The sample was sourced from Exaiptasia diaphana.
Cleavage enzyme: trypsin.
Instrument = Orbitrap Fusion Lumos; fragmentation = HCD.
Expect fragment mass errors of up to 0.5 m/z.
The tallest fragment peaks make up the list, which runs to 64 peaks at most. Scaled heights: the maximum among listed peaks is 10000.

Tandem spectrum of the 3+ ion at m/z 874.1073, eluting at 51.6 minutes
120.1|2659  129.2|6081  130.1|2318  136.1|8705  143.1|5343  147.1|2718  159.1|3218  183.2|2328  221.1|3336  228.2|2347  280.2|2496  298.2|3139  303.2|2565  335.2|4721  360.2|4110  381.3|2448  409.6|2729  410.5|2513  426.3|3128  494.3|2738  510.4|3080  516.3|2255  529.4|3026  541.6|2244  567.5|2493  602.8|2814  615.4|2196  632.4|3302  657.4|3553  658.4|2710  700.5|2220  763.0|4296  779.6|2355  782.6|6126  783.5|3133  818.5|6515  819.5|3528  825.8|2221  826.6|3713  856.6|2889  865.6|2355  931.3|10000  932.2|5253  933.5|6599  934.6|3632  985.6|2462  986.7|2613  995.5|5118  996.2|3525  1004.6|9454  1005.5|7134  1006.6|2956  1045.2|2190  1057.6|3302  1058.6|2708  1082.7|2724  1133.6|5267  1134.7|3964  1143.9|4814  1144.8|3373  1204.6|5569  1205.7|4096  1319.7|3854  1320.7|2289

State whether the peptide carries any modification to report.
Yes. Present: carbamidomethylation on C18.

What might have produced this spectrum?
YGNPTVKPISPFDAEADC[Carbamidomethyl]ELLRK - 99%

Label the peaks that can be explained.
immonium F = 120.1, y1-H2O = 129.2, immonium Y = 136.1, y1 = 147.1, b2 = 221.1, y2 = 303.2, b3 = 335.2, b5-NH3 = 516.3, y4 = 529.4, y9^2 = 567.5, b6-NH3 = 615.4, b6 = 632.4, y20^3 = 763.0, y13^2 = 782.6, y6 = 818.5, y6 iso1 = 819.5, y14^2 or b22^3 = 825.8, y16^2 = 931.3, y7 = 933.5, y7 iso1 = 934.6, y17^2 = 995.5, y8 = 1004.6, y8 iso1 = 1005.5, b10 = 1057.6, b10 iso1 = 1058.6, y9 = 1133.6, y9 iso1 = 1134.7, y20^2 = 1143.9, y10 = 1204.6, y10 iso1 = 1205.7, y11 = 1319.7, y11 iso1 = 1320.7

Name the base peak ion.
The ion at m/z 931.3 is y16^2, corresponding to the last 16 residues (PISPFDAEADCELLRK), charge 2+.

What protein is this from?
Annexin (A0A913XIL6), residues 221 to 243.

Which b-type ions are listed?
b2, b3, b6 and b10.